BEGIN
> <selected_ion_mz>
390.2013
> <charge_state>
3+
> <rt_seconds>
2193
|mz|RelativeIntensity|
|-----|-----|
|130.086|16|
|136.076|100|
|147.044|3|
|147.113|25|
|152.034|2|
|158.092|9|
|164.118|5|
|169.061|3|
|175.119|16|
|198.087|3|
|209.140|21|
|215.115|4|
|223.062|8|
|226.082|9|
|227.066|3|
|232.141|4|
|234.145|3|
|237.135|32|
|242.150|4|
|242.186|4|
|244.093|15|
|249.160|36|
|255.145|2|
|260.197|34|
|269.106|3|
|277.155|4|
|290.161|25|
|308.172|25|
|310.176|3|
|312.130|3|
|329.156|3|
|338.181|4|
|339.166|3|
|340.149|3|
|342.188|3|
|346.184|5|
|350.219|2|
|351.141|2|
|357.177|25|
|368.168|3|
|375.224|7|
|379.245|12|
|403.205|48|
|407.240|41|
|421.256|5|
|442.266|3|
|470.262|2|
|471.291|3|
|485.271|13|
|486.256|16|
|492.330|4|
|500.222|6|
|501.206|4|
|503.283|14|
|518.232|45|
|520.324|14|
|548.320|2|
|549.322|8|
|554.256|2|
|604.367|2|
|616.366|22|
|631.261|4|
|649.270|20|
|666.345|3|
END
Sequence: HVAVIMDGNGR
Match probability: 99%
Formula: C48H81N17O15S | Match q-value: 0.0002 | Source protein: Alkyl transferase (KK1_005506, A0A151U0P9)
What each peak is: [(158.092, "y1-NH3"), (175.119, "y1"), (209.140, "a2"), (215.115, "y2-NH3"), (232.141, "y2"), (237.135, "b2"), (290.161, "b3-H2O"), (308.172, "b3"), (329.156, "y3-NH3"), (346.184, "y3"), (379.245, "a4"), (403.205, "y4"), (407.240, "b4"), (492.330, "a5"), (500.222, "y5-H2O"), (501.206, "y5-NH3"), (518.232, "y5"), (520.324, "b5"), (631.261, "y6-H2O"), (649.270, "y6")]

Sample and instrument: The sample was taken from Cajanus cajan. Leaf protein extraction, FASP digestion with trypsin, C18 stage-tip cleanup, LC-MS/MS on Q Exactive HF. Conditions of this sample: material: leaf. Proteins were cut into peptides with trypsin. Instrument | Q Exactive HF.